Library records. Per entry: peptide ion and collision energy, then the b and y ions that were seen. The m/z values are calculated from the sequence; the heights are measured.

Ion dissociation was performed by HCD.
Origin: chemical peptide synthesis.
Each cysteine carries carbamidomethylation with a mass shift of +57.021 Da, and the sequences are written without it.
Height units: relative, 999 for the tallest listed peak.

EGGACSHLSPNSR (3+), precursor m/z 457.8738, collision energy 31
    (529.246 999) "y9(2+)"
    (473.247 952) "y4"
    (560.279 937) "y5"
    (673.363 718) "y6"
    (405.714 449) "y7(2+)"
    (449.230 432) "y8(2+)"
    (593.275 339) "y11(2+)"
    (237.127 256) "y4(2+)"
    (564.764 248) "y10(2+)"
    (621.786 214) "y12(2+)"
    (810.422 167) "y7"
    (376.194 107) "y3"
    (175.119 95) "y1"
    (897.454 90) "y8"
    (187.071 71) "b2"
    (262.151 52) "y2"
    (244.093 29) "b3"
    (280.643 28) "y5(2+)"

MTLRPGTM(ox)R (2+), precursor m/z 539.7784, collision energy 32
    (175.119 999) "y1"
    (502.281 863) "b4"
    (577.276 757) "y5"
    (233.095 495) "b2"
    (904.438 144) "b8"
    (757.403 139) "b7"
    (423.734 80) "y7(2+)"
    (656.355 49) "b6"
    (367.192 42) "y6(2+)"
    (452.723 38) "b8(2+)"

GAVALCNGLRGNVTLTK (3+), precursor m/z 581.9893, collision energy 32
    (758.917 999) "y14(2+)"
    (723.398 602) "y13(2+)"
    (666.856 468) "y12(2+)"
    (228.134 248) "b3"
    (808.451 194) "y15(2+)"
    (248.160 162) "y2"
    (586.841 93) "y11(2+)"
    (147.113 89) "y1"
    (299.171 81) "b4"
    (462.292 55) "y4"
    (361.245 52) "y3"
    (129.066 47) "b2"
    (529.819 17) "y10(2+)"
    (412.255 16) "b5"

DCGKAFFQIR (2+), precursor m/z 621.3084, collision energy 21
    (563.795 999) "y9(2+)"
    (781.436 446) "y6"
    (710.398 187) "y5"
    (483.780 185) "y8(2+)"
    (461.181 131) "b4"
    (563.330 123) "y4"
    (175.119 122) "y1"
    (679.287 119) "b6"
    (966.552 116) "y8"
    (532.218 104) "b5"
    (276.065 103) "b2"
    (333.086 95) "b3"

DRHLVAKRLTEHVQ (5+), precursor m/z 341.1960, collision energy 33
    (409.194 999) "b3"
    (477.612 661) "y12(3+)"
    (272.135 441) "b2"
    (522.278 366) "b4"
    (660.381 362) "b11(2+)"
    (205.101 270) "b3(2+)"
    (486.276 265) "b12(3+)"
    (261.643 219) "b4(2+)"
    (147.076 129) "y1"
    (311.177 100) "b5(2+)"
    (440.590 95) "b11(3+)"
    (647.385 79) "y11(2+)"
    (488.794 72) "b8(2+)"
    (621.347 58) "b5"
    (595.859 52) "b10(2+)"
    (397.575 40) "b10(3+)"
    (431.926 26) "y11(3+)"
    (692.384 25) "b6"
    (728.910 21) "b12(2+)"
    (326.198 20) "b8(3+)"
    (545.336 17) "b9(2+)"
    (246.145 17) "y2"
    (394.231 12) "y10(3+)"
    (820.479 10) "b7"
    (715.915 10) "y12(2+)"
    (361.209 9) "y9(3+)"
    (410.743 9) "b7(2+)"
    (192.106 6) "y3(2+)"

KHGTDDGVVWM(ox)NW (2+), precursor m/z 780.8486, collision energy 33
    (909.442 999) "b9"
    (810.374 699) "b8"
    (319.140 454) "y2"
    (466.175 304) "y3"
    (266.161 296) "b2"
    (654.284 273) "b6"
    (205.097 264) "y1"
    (1095.522 243) "b10"
    (621.782 179) "b11(2+)"
    (548.265 153) "b10(2+)"
    (539.257 142) "b5"
    (652.255 113) "y4"
    (711.306 95) "b7"
    (455.225 87) "b9(2+)"
    (405.691 68) "b8(2+)"
    (1242.557 67) "b11"
    (323.183 53) "b3"
    (424.230 36) "b4"
    (678.804 23) "b12(2+)"

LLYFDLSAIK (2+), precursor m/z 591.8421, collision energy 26
    (956.509 999) "y8"
    (227.175 341) "b2"
    (793.445 336) "y7"
    (646.377 155) "y6"
    (1069.593 104) "y9"
    (478.758 103) "y8(2+)"
    (531.350 55) "y5"
    (390.239 50) "b3"
    (418.266 33) "y4"
    (147.113 32) "y1"
    (331.234 14) "y3"
    (535.300 13) "y9(2+)"
    (260.197 13) "y2"
    (652.334 9) "b5"
    (923.487 6) "b8"

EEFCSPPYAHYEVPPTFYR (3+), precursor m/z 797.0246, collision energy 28
    (868.925 999) "y14(2+)"
    (912.441 459) "y15(2+)"
    (780.404 301) "y6"
    (259.092 178) "b2"
    (992.457 154) "y16(2+)"
    (390.706 132) "y6(2+)"
    (820.399 132) "y13(2+)"
    (1065.991 121) "y17(2+)"
    (1008.515 68) "y8"
    (1171.578 68) "y9"
    (683.351 50) "y5"
    (879.472 47) "y7"
    (654.822 41) "y10(2+)"
    (406.161 41) "b3"
    (1308.637 39) "y10"
    (175.119 32) "y1"
    (1379.674 23) "y11"
    (771.872 20) "y12(2+)"
    (690.341 20) "y11(2+)"
    (566.192 9) "b4"
    (342.179 8) "y5(2+)"
    (1639.790 7) "y13"

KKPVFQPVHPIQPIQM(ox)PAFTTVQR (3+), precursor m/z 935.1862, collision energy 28
    (129.102 999) "b2(2+)"
    (919.500 771) "y8"
    (1274.181 752) "y22(2+)"
    (700.414 449) "b12(2+)"
    (257.197 404) "b2"
    (702.869 317) "y12(2+)"
    (1061.625 240) "b9"
    (175.119 216) "y1"
    (871.967 201) "y15(2+)"
    (1194.594 169) "y10"
    (636.385 167) "b11(2+)"
    (1066.535 147) "y9"
    (766.898 131) "y13(2+)"
    (728.445 130) "b6"
    (869.512 125) "b15(2+)"
    (1038.557 114) "y18(2+)"
    (1176.120 108) "y20(2+)"
    (460.253 102) "y8(2+)"
    (748.940 100) "b13(2+)"
    (531.316 87) "b9(2+)"
    (1404.730 82) "y12"
    (579.843 77) "b10(2+)"